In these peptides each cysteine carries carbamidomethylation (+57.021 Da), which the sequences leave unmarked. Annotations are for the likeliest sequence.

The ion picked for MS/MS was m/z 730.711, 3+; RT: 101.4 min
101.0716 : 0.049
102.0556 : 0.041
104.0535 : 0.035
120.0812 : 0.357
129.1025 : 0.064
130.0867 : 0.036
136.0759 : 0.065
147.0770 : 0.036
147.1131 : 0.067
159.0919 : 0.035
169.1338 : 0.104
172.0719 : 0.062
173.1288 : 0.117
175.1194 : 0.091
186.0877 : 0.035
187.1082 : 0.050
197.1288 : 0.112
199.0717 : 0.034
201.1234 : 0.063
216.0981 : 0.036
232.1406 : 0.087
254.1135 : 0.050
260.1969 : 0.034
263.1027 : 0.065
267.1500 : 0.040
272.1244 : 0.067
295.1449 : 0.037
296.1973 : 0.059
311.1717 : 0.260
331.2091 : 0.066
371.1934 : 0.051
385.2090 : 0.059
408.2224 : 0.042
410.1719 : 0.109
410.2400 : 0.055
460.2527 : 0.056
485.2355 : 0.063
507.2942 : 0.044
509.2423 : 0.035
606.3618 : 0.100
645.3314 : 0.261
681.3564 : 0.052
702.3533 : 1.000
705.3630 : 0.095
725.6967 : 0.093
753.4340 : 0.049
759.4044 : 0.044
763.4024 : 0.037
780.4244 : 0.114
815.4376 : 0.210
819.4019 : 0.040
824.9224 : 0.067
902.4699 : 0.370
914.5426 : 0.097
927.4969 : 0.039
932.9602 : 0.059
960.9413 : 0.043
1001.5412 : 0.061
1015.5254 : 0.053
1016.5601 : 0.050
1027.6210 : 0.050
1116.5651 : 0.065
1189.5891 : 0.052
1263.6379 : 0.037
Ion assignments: 175.12 [y1 +R] | 232.14 [y2 +G] | 331.21 [y3 +V] | 460.25 [y4 +E] | 645.33 [y6 +GQ] | 702.35 [y7 +G] | 815.44 [y8 +I] | 408.22 [y8^2] | 902.47 [y9 +S] | 1001.54 [y10 +V] | 1116.57 [y11 +D] | 1263.64 [y12 +F] | 272.12 [b3 +SSP] | 371.19 [b4 +V] | 485.24 [b5 +N] | 681.36 [b7 +PV] | 780.42 [b8 +V] | 927.50 [b9 +F] | 1189.59 [b11 +FD] | 254.11 [b3-H2O] | 763.40 [b8-NH3] | 147.08 [a2] | 169.13 [internal PV-CO] | 173.13 [internal SI-CO] | 186.09 [internal GQ] | 187.11 [internal VS] | 197.13 [internal PV] | 201.12 [internal SI] | 263.10 [internal FD] | 267.15 [internal FF-CO] | 295.14 [internal FF] | 296.20 [internal PVV] | 311.17 [internal PVN] | 410.17 [internal FFD] | 410.24 [internal VNPV] | 507.29 [internal PVNPV] | 509.24 [internal VFFD] | 606.36 [internal PVNPVV] | 705.36 [internal PVVFFD] | 101.07 [immonium Q] | 102.06 [immonium E] | 120.08 [immonium F]
Proposed peptide: SSPVNPVVFFDVSIGGQEVGR, probability 99%
Modified residues: none
Elemental formula: C98H152N26O31
Theoretical neutral mass: 2189.1117 Da
Intensity explained: 80%

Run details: Taxonomy: Homo sapiens. Recorded for this sample: material: bladder tissue; method: LC-MS/MS, Q Exactive HF. Dissociation method: HCD.